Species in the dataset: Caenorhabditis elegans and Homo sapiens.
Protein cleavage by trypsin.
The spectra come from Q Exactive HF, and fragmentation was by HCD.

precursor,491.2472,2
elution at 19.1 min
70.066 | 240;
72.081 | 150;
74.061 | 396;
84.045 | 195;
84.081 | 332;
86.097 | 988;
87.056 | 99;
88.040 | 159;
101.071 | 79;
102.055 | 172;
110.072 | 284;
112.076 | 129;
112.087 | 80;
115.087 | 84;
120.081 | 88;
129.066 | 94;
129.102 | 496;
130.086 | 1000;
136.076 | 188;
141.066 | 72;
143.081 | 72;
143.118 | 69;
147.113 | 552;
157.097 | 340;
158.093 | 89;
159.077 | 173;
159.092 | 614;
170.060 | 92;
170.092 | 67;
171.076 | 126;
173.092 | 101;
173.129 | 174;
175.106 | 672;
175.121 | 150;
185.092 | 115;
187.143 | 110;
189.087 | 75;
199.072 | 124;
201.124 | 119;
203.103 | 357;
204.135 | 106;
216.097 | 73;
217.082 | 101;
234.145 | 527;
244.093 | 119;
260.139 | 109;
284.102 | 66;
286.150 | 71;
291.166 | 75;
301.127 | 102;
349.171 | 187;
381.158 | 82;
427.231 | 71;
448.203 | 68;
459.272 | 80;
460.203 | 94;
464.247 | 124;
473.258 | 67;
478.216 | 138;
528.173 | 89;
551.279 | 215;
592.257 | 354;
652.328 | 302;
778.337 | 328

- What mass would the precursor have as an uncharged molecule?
  980.480 Da, found by subtracting 1.00728 from the m/z and multiplying the difference by 2.

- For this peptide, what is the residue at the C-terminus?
  The residue is arginine (R).

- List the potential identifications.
  ESITSTTSR
Conf.: 0.99
Alternative assignments: none in contention

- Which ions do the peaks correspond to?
  74.061 T immonium, 84.045 E-H2O immonium, 86.097 L/I immonium, 102.055 a_1, 112.087 R-NH3 immonium, 158.093 y_1-NH3, 175.121 y_1, 189.087 a_2, 199.072 b_2-H2O, 217.082 b_2, 464.247 y_4, 551.279 y_5, 652.328 y_6

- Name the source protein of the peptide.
  Not3 domain-containing protein (ntl-3, G5EFX8, Caenorhabditis elegans), residues 414 to 422.

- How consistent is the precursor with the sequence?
  Referenced to the computed m/z of 491.2460, the error is +2.4 ppm.